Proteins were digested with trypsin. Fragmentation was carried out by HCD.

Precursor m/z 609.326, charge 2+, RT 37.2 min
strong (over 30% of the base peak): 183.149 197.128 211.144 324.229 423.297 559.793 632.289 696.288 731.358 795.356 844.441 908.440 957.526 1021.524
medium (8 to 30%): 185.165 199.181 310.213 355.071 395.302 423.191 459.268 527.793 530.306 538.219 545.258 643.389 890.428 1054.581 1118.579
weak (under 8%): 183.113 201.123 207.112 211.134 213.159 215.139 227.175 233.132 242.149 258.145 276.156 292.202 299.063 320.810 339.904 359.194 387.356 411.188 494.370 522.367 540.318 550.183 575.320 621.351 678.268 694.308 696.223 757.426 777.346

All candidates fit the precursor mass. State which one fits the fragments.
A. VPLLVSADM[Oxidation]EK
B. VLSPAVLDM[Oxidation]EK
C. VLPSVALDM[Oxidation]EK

A
The matched b and y ions number 13 for A, 6 for B and 8 for C.

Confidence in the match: near certain, 99%
Fragment annotation: {"276.156": "y2", "423.191": "y3", "538.219": "y4", "696.288": "y6", "795.356": "y7", "908.440": "y8", "1021.524": "y9", "1118.579": "y10", "559.793": "y10 2+", "197.128": "b2", "310.213": "b3", "423.297": "b4", "522.367": "b5", "258.145": "y2-H2O", "359.194": "y3-CH4SO", "545.258": "y5-CH4SO", "632.289": "y6-CH4SO", "731.358": "y7-CH4SO", "777.346": "y7-H2O", "844.441": "y8-CH4SO", "890.428": "y8-H2O", "957.526": "y9-CH4SO", "1054.581": "y10-CH4SO", "527.793": "y10-CH4SO 2+", "292.202": "b3-H2O", "395.302": "a4", "494.370": "a5", "183.149": "internal PL-CO", "199.181": "internal LL-CO", "211.144": "internal PL", "227.175": "internal LL", "324.229": "internal PLL"}
Probably co-isolated: VLM[Oxidation]KPATPGTGLIAGGAVR/3 at m/z 609.02, with b2 213.159, y5 459.268, y6 530.306, y7 643.389, b7 757.426